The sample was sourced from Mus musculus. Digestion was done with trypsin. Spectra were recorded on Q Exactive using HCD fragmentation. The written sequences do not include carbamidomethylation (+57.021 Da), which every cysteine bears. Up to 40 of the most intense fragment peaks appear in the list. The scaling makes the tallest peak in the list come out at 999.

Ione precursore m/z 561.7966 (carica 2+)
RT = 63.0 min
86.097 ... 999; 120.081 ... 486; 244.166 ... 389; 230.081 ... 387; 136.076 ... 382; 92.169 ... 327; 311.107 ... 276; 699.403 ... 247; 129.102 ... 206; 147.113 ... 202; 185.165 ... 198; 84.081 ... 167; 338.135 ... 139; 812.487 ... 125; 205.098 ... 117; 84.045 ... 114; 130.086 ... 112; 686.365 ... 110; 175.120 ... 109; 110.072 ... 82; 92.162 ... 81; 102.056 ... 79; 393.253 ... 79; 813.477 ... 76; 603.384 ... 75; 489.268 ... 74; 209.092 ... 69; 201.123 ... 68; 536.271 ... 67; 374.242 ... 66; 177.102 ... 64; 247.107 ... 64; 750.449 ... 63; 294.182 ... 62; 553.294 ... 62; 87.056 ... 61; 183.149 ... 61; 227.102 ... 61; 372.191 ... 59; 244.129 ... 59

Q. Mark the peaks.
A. 147.113 [y1+ +K]; 374.242 [y3+ +NL]; 489.268 [y4+ +D]; 699.403 [y6+ +PL]; 812.487 [y7+ +L]; 311.107 [b2+ +YM(ox)]; 129.102 [y1-H2O+]; 130.086 [y1-NH3+]; 247.107 [b2-CH4SO+]; 84.081 [imm. K-NH3]; 86.097 [imm. L/I]; 87.056 [imm. N]; 136.076 [imm. Y]

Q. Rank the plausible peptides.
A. YM(ox)LPLDNLK
Confidence: 0.99

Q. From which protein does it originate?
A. Dynamin-2 (Dnm2, P39054), residues 563 to 571 (other genes whose proteins hold it: 1).

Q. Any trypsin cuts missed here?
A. Zero missed sites.